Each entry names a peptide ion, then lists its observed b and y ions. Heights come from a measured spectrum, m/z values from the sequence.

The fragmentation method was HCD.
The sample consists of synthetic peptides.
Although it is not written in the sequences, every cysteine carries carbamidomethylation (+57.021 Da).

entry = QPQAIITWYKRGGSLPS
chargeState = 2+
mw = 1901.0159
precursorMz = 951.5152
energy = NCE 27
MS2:
• 203.103 → 58 y_2;
• 226.119 → 8 b_2;
• 354.177 → 17 b_3;
• 425.214 → 5 b_4;
• 538.298 → 20 b_5;
• 626.328 → 10 y_11^2;
• 651.382 → 20 b_6;
• 673.363 → 30 y_7;
• 682.870 → 11 y_12^2;
• 739.412 → 8 y_13^2;
• 801.458 → 31 y_8;
• 838.960 → 49 y_15^2;
• 850.468 → 54 b_15^2;
• 887.486 → 37 y_16^2;
• 898.994 → 11 b_16^2;
• 964.521 → 48 y_9;
• 1150.600 → 47 y_10;
• 1251.648 → 100 y_11;
• 1364.732 → 87 y_12;
• 1477.816 → 22 y_13;
• 1548.853 → 17 y_14;
• 1676.912 → 12 y_15

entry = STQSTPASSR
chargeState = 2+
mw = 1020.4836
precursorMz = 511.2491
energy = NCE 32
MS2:
• 175.119 → 20 y_1;
• 189.087 → 12 b_2;
• 259.140 → 22 y_5^2;
• 262.151 → 5 y_2;
• 317.146 → 7 b_3;
• 349.183 → 7 y_3;
• 517.273 → 100 y_5;
• 618.321 → 28 y_6;
• 705.353 → 82 y_7;
• 833.411 → 28 y_8

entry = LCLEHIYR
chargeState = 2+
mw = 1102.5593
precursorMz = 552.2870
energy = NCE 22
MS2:
• 175.119 → 12 y_1;
• 274.122 → 63 b_2;
• 338.182 → 20 y_2;
• 387.206 → 16 b_3;
• 415.730 → 19 y_6^2;
• 451.266 → 14 y_3;
• 495.745 → 78 y_7^2;
• 516.249 → 11 b_4;
• 588.325 → 37 y_4;
• 653.308 → 10 b_5;
• 717.368 → 41 y_5;
• 766.392 → 14 b_6;
• 830.452 → 100 y_6;
• 929.455 → 9 b_7;
• 990.483 → 9 y_7

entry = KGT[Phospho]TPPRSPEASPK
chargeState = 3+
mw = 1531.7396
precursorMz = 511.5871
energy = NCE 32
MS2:
• 147.113 → 21 y_1;
• 186.124 → 54 b_2;
• 244.166 → 100 y_2;
• 331.198 → 9 y_3;
• 367.138 → 11 b_3;
• 402.235 → 20 y_4;
• 436.235 → 7 y_8^2;
• 484.762 → 7 y_9^2;
• 533.288 → 90 y_10^2;
• 566.263 → 14 b_10^2;
• 583.812 → 72 y_11^2;
• 601.782 → 16 b_11^2;
• 628.330 → 30 y_6;
• 645.298 → 47 b_12^2;
• 693.824 → 6 b_13^2;
• 702.830 → 15 y_13^2;
• 715.362 → 7 y_7;
• 1065.569 → 7 y_10

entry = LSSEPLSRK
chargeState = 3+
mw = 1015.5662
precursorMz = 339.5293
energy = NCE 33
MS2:
• 147.113 → 22 y_1;
• 201.123 → 5 b_2;
• 252.169 → 2 y_4^2;
• 300.695 → 25 y_5^2;
• 303.214 → 4 y_2;
• 390.246 → 27 y_3;
• 503.330 → 34 y_4;
• 600.383 → 100 y_5;
• 729.425 → 8 y_6

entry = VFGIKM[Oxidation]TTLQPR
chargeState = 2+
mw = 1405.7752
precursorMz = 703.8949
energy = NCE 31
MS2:
• 175.119 → 18 y_1;
• 247.144 → 36 b_2;
• 272.172 → 40 y_2;
• 304.166 → 100 b_3;
• 400.230 → 18 y_3;
• 417.250 → 17 b_4;
• 495.774 → 49 y_8^2;
• 504.283 → 2 b_9^2;
• 513.314 → 13 y_4;
• 545.345 → 3 b_5;
• 552.316 → 13 y_9^2;
• 568.313 → 2 b_10^2;
• 580.826 → 51 y_10^2;
• 614.362 → 24 y_5;
• 654.361 → 64 y_11^2;
• 692.380 → 7 b_6;
• 715.410 → 59 y_6;
• 862.445 → 67 y_7;
• 990.540 → 59 y_8;
• 1007.559 → 4 b_9;
• 1103.624 → 3 y_9;
• 1135.618 → 6 b_10;
• 1160.646 → 23 y_10

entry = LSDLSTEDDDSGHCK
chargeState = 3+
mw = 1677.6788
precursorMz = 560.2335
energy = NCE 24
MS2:
• 147.113 → 2 y_1;
• 201.123 → 31 b_2;
• 294.632 → 2 y_5^2;
• 307.143 → 5 y_2;
• 316.150 → 23 b_3;
• 352.145 → 2 y_6^2;
• 409.659 → 1 y_7^2;
• 429.234 → 4 b_4;
• 444.202 → 1 y_3;
• 467.172 → 3 y_8^2;
• 501.224 → 2 y_4;
• 516.266 → 2 b_5;
• 531.693 → 5 y_9^2;
• 582.217 → 18 y_10^2;
• 588.256 → 5 y_5;
• 625.733 → 66 y_11^2;
• 682.275 → 28 y_12^2;
• 703.283 → 3 y_6;
• 739.789 → 89 y_13^2;
• 783.305 → 100 y_14^2;
• 818.310 → 5 y_7;
• 933.337 → 9 y_8;
• 1062.379 → 6 y_9;
• 1163.427 → 5 y_10;
• 1250.459 → 5 y_11

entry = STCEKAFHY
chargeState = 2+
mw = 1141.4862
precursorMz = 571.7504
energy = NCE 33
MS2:
• 182.081 → 20 y_1;
• 189.087 → 47 b_2;
• 319.140 → 100 y_2;
• 333.174 → 1 y_5^2;
• 349.118 → 9 b_3;
• 397.695 → 2 y_6^2;
• 466.208 → 28 y_3;
• 477.711 → 68 y_7^2;
• 478.160 → 6 b_4;
• 481.213 → 26 b_8^2;
• 528.234 → 42 y_8^2;
• 537.246 → 39 y_4;
• 606.255 → 5 b_5;
• 665.341 → 42 y_5;
• 677.292 → 25 b_6;
• 794.383 → 35 y_6;
• 824.361 → 30 b_7;
• 954.414 → 53 y_7;
• 961.420 → 8 b_8;
• 1055.462 → 1 y_8

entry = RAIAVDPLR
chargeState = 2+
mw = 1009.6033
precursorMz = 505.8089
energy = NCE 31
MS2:
• 175.119 → 12 y_1;
• 362.211 → 1 b_7^2;
• 385.256 → 100 y_3;
• 511.335 → 1 b_5;
• 626.362 → 83 b_6;
• 836.499 → 3 b_8;
• 854.509 → 2 y_8

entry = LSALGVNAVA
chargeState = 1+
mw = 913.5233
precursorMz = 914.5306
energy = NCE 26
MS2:
• 189.123 → 3 y_2;
• 201.123 → 2 b_2;
• 260.160 → 1 y_3;
• 272.160 → 16 b_3;
• 374.203 → 5 y_4;
• 385.245 → 10 b_4;
• 442.266 → 25 b_5;
• 473.272 → 5 y_5;
• 530.293 → 5 y_6;
• 541.334 → 45 b_6;
• 643.377 → 14 y_7;
• 655.377 → 23 b_7;
• 714.414 → 6 y_8;
• 726.414 → 100 b_8;
• 825.483 → 34 b_9

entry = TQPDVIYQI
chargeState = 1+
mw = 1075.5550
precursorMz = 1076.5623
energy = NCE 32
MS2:
• 230.114 → 100 b_2;
• 260.160 → 16 y_2;
• 423.224 → 13 y_3;
• 442.193 → 17 b_4;
• 541.262 → 63 b_5;
• 654.346 → 37 b_6;
• 817.409 → 14 b_7;
• 847.456 → 33 y_7;
• 945.468 → 4 b_8

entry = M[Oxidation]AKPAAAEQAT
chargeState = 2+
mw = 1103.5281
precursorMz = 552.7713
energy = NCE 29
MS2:
• 120.066 → 21 y_1;
• 191.103 → 32 y_2;
• 219.080 → 11 b_2;
• 319.161 → 9 y_3;
• 329.173 → 10 b_7^2;
• 347.175 → 8 b_3;
• 393.694 → 67 b_8^2;
• 444.228 → 4 b_4;
• 457.724 → 100 b_9^2;
• 479.254 → 4 y_10^2;
• 493.242 → 35 b_10^2;
• 515.265 → 7 b_5;
• 586.302 → 25 b_6;
• 657.339 → 53 b_7;
• 786.381 → 59 b_8;
• 886.463 → 2 y_9;
• 914.440 → 33 b_9;
• 985.477 → 3 b_10

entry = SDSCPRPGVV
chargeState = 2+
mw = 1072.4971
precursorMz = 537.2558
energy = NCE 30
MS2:
• 118.086 → 9 y_1;
• 203.066 → 23 b_2;
• 290.098 → 7 b_3;
• 371.229 → 8 y_4;
• 392.710 → 4 y_7^2;
• 436.226 → 3 y_8^2;
• 450.129 → 5 b_4;
• 478.716 → 5 b_9^2;
• 624.383 → 100 y_6;
• 703.283 → 8 b_6;
• 784.413 → 14 y_7;
• 857.357 → 3 b_8;
• 871.445 → 25 y_8;
• 956.425 → 9 b_9

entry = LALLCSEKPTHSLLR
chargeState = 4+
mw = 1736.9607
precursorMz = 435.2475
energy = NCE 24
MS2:
• 175.119 → 2 y_1;
• 185.128 → 32 b_2;
• 298.213 → 5 b_3;
• 313.193 → 3 y_5^2;
• 401.287 → 2 y_3;
• 412.243 → 5 y_7^2;
• 443.231 → 18 y_11^3;
• 476.290 → 6 y_8^2;
• 480.926 → 46 y_12^3;
• 488.319 → 9 y_4;
• 518.620 → 76 y_13^3;
• 540.812 → 3 y_9^2;
• 542.299 → 60 y_14^3;
• 584.328 → 31 y_10^2;
• 625.378 → 2 y_5;
• 664.343 → 100 y_11^2;
• 720.885 → 44 y_12^2;
• 823.478 → 10 y_7